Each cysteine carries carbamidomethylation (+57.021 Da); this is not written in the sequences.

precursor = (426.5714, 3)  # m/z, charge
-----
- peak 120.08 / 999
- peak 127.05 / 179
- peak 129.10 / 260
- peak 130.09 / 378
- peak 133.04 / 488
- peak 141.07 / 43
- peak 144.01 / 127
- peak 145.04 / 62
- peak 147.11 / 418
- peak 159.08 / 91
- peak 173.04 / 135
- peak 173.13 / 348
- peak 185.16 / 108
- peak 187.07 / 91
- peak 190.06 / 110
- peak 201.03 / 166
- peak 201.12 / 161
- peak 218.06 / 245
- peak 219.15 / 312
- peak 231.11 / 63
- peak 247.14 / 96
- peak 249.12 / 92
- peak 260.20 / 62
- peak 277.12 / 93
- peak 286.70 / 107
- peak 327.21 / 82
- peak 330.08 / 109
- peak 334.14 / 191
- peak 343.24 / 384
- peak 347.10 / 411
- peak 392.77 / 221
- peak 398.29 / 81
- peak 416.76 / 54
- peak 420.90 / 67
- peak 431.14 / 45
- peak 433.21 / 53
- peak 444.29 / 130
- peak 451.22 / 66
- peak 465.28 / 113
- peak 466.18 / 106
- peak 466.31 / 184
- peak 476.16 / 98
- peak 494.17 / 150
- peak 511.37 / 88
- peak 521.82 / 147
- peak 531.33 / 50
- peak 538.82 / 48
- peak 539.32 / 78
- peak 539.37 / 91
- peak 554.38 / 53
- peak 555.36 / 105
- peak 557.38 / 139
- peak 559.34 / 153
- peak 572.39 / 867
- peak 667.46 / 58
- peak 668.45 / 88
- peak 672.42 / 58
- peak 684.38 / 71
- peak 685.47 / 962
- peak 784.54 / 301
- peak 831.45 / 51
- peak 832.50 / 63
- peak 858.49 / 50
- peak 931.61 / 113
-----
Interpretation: CGEFVIGRVIK
Reliability: 99%
Also possible: none found
Modified residues: only the fixed ones; Mass error: -3.0 ppm; Share of listed intensity explained: 75%; Bond coverage: 8 of 10; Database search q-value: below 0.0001; Protein match: LIM domain-containing protein (LOC113496330, A0A7E5VSH9); Protein positions: 78-88; Precursor neutral mass: 1276.692 Da
Peaks accounted for:
120.08	imm. F
129.10	y1-18
130.09	y1-17
133.04	a1
147.11	y1
159.08	int. GE-28
187.07	int. GE
190.06	a2
218.06	b2
219.15	int. FV-28
247.14	int. FV
249.12	int. EF-28
260.20	y2
277.12	int. EF
286.70	y5^2
327.21	int. IGR
334.14	int. GEF
343.24	y6^2
347.10	b3
392.77	y7^2
420.90	p-17^3
433.21	int. GEFV
451.22	b8-18^2
466.18	a4
466.31	y8^2
476.16	b4-18
494.17	b4
521.82	y9-18^2
555.36	y5-17
559.34	y10^2
572.39	y5
668.45	y6-17
685.47	y6
784.54	y7
931.61	y8

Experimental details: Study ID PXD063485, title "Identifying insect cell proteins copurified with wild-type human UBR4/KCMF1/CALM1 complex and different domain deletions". The sample under study is from Trichoplusia ni. Conditions of this sample: strain: High Five cells; material: purified recombinant human UBR4/KCMF1/CALM1 complex with copurified insect proteins; extract: HisTrap affinity and size-exclusion purification. The digest was prepared with trypsin. Note that the data were acquired on Orbitrap Exploris 480 with HCD fragmentation.